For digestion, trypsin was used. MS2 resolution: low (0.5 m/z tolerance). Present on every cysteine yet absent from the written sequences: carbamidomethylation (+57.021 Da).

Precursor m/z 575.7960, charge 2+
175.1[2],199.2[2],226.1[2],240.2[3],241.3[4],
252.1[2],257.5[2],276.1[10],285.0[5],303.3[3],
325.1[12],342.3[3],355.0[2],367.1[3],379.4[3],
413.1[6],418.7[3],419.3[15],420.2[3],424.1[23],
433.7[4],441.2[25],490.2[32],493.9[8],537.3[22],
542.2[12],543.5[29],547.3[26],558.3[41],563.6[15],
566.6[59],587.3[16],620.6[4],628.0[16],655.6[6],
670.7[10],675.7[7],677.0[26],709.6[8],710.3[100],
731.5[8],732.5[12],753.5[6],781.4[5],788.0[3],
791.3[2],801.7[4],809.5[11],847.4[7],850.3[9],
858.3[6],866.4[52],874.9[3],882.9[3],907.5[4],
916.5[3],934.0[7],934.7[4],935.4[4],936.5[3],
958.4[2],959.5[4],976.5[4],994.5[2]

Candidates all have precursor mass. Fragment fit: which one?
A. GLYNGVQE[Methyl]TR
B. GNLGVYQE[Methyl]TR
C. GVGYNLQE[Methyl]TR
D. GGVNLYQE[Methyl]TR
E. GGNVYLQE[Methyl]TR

Candidate B: GNLGVYQE[Methyl]TR.

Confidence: fairly confident, 90%
Annotated peaks: 175.1: y1+, 276.1: y2+, 285.0: b3+, 325.1: b4-NH3+, 342.3: b4+, 419.3: y3+, 420.2: y3+ isotope, 424.1: b5-NH3+, 433.7: y7++, 441.2: b5+, 490.2: y8++, 547.3: y4+, 566.6: p-H2O++, 587.3: b6-NH3+, 710.3: y5+, 732.5: b7+, 791.3: y6-H2O+, 809.5: y6+, 847.4: a8+, 858.3: b8-NH3+, 866.4: y7+, 958.4: b9-H2O+, 959.5: b9-NH3+, 976.5: b9+